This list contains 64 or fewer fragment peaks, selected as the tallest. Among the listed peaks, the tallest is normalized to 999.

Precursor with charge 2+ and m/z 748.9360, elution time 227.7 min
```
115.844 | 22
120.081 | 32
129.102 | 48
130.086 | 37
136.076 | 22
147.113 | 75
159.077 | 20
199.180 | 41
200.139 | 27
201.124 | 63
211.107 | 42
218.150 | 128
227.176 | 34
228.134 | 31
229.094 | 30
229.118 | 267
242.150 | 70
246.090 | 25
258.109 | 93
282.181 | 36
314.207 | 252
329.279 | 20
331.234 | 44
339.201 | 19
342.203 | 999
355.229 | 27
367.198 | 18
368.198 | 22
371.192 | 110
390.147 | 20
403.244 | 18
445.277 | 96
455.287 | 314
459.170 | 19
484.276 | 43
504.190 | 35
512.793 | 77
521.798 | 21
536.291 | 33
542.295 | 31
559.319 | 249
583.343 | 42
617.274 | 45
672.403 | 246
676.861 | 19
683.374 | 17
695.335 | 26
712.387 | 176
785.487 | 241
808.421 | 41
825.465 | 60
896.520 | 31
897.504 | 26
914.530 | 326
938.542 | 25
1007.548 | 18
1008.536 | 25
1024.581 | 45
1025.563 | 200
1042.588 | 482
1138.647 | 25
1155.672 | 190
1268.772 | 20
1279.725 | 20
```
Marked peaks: y_1-18 (129.102), y_1-17 (130.086), y_1 (147.113), int(LI-28) (199.180), y_2-18 (200.139), a_2 (201.124), b_2-18 (211.107), y_2 (218.150), int(LI) (227.176), int(IN) (228.134), int(NN) (229.094), b_2 (229.118), int(IQ) (242.150), int(QE) (258.109), a_3 (314.207), y_3 (331.234), b_3 (342.203), int(IQE) (371.192), y_4 (445.277), b_4 (455.287), int(LIQE) (484.276), y_9-18^2 (512.793), y_9^2 (521.798), y_5-17 (542.295), y_5 (559.319), b_5 (583.343), y_6 (672.403), b_6 (712.387), y_7 (785.487), b_7 (825.465), y_8-18 (896.520), y_8-17 (897.504), y_8 (914.530), y_9-18 (1024.581), y_9-17 (1025.563), y_9 (1042.588), y_10-17 (1138.647), y_10 (1155.672), b_11 (1279.725)
Best match: [Formyl]-TVLIQELINNIAK (75%); alternatively T[Formyl]VLIQELINNIAK (15%)
These differ only in where the modification sits.

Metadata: Recorded for this sample: organism: Synechococcus; treatment: cyanophage infection. The digestion used trypsin. The fragmentation method was HCD, and the measurements were made on Q Exactive.